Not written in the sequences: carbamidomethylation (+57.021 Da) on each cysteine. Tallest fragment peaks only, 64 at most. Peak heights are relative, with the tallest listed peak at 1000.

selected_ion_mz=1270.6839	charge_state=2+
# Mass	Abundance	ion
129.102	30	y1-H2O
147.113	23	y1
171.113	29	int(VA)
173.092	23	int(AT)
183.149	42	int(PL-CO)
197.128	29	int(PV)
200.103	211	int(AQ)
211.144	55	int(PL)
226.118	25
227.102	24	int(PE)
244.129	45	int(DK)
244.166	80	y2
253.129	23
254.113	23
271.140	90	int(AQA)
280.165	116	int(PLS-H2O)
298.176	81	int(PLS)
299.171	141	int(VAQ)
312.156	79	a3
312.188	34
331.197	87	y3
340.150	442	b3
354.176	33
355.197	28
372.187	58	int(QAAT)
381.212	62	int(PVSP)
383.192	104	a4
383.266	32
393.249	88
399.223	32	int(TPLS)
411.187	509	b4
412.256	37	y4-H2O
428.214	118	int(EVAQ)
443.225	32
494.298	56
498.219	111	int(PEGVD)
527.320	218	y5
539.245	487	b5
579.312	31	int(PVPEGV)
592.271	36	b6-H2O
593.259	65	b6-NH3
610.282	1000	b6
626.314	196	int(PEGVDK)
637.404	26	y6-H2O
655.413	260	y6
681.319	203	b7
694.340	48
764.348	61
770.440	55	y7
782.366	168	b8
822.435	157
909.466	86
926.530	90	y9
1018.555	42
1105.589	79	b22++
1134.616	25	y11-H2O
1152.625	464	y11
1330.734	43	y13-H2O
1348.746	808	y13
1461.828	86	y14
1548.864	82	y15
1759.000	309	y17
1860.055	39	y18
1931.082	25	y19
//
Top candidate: (-17.03)-QEVAQAATPLSIPVPEGVDKPVSPK
Posterior probability: 99%
PTMs: cyclisation to pyroglutamate on the N-terminus | Calculated mass: 2539.3534 Da | Error: -0.0 ppm | Share of listed intensity explained: 91% | Cleavages seen: 17 of 24

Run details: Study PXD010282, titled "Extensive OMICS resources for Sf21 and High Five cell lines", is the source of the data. The study's record names Spodoptera frugiperda and Trichoplusia ni. Experimental condition: strain: Sf21; material: cells; extract: tryptic peptides, high pH reversed-phase prefractionated; method: MaxQuant Andromeda peak list, HCD FTMS. The digest was prepared with trypsin. Peaks come from MaxQuant's processed lists, in which most multiply charged fragments are given as 1+.